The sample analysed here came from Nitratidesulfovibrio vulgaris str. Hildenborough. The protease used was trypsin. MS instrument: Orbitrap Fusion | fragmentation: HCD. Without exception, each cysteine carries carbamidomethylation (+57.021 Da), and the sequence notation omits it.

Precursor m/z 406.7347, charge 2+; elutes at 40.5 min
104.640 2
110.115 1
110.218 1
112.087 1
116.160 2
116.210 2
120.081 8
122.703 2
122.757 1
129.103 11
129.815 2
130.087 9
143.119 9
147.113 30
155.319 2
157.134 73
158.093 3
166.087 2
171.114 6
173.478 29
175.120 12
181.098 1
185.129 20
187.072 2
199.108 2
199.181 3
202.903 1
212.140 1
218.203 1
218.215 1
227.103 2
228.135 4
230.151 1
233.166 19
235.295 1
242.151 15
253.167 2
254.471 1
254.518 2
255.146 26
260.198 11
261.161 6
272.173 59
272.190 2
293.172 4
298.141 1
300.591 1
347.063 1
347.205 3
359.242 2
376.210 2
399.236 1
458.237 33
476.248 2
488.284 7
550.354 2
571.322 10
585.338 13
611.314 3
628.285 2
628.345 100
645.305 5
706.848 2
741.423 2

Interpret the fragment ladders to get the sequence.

The 2+ precursor ion, m/z 406.7347, has neutral mass 811.455 Da.

In the y series, reading runs from the C-terminus and begins at water plus a proton (19.018):
y1 175.120: +156.102 = R
y2 272.173: +97.053 = P
y? 458.237: +186.064 = a gap that fits W, or A + D, or E + G (order open)
y? 571.322: +113.085 = L/I
y? 628.345: +57.023 = G
y? 741.423: +113.078 = L/I
Subtract the last y ion from the whole peptide (MH+): 71.04 = A

Reading the b ions from the N-terminus, with a proton (1.007) as the start:
b2 185.129: +184.122 = a gap that fits A + L/I (order open)
b3 242.151: +57.022 = G

Together the steps give ALGL[gap 186.064]PR, with each open stretch written as its mass. L = Leu or Ile.

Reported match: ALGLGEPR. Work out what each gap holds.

GE weighs 186.064, for the gap of 186.064.
Peptide mass: 811.455 Da (calculated).

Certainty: secure, 99%
Identified fragments: y6 = 628.345 | a2 = 157.134 | y2 = 272.173 | y4 = 458.237 | y2-NH3 = 255.146 | b2 = 185.129 | b3 = 242.151 | y1 = 175.120 | y5 = 571.322 | internal LG-CO = 143.119 | internal LG = 171.114 | internal GLG = 228.135 | y6-NH3 = 611.314 | y1-NH3 = 158.093 | y7 = 741.423 | internal GE = 187.072 | internal EP-CO = 199.108 | internal EP = 227.103 | imm R-NH3 = 112.087